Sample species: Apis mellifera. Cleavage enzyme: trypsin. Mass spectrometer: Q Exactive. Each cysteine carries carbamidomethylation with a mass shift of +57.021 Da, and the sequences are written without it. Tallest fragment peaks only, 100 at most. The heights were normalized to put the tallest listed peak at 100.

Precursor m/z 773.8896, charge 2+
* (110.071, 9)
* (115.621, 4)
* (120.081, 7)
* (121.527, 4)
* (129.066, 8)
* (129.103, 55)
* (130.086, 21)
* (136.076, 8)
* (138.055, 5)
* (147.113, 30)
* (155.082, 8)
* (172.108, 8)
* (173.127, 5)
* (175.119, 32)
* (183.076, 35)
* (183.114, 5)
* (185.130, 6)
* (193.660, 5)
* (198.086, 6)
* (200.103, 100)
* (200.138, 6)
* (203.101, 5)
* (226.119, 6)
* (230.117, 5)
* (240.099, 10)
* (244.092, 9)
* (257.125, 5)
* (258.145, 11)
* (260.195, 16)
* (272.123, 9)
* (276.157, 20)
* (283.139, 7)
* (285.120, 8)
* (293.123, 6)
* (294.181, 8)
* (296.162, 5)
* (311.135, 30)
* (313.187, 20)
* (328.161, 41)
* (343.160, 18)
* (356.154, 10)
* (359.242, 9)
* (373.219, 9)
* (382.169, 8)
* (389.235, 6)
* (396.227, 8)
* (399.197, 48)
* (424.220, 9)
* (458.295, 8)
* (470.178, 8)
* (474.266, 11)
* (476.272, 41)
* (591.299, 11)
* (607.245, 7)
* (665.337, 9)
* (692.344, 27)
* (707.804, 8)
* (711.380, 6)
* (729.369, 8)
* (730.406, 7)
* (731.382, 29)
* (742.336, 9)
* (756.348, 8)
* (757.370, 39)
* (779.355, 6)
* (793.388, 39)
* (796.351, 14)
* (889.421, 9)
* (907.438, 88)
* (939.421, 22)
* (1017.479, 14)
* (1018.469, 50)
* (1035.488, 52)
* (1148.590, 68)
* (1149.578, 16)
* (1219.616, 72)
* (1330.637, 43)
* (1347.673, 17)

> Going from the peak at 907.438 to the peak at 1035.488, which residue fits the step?
Peak-to-peak difference 128.050; matches glutamine (Q), residue mass 128.059.

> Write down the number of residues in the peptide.
Residues: 14.

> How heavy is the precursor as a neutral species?
Applying (m/z − 1.00728) × 2 yields 1545.765 Da.

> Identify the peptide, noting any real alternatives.
AQQALQNTTDSIEK [99%]

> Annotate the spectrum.
147.11 → y1
276.16 → y2
389.24 → y3
476.27 → y4
591.30 → y5
692.34 → y6
793.39 → y7
907.44 → y8
1035.49 → y9
1148.59 → y10
1219.62 → y11
1347.67 → y12
200.10 → b2
328.16 → b3
399.20 → b4
129.10 → y1-H2O
130.09 → y1-NH3
258.15 → y2-H2O
889.42 → y8-H2O
1017.48 → y9-H2O
1018.47 → y9-NH3
1330.64 → y12-NH3
665.34 → y12-H2O²⁺
729.37 → y13-H2O²⁺
183.08 → b2-NH3
311.14 → b3-NH3
382.17 → b4-NH3
172.11 → a2
185.13 → internal AL
203.10 → internal TT
257.13 → internal QQ
313.19 → internal QAL

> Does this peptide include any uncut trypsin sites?
It has none.

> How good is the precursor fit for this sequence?
The calculated m/z is 773.8890, so the error is +0.8 ppm.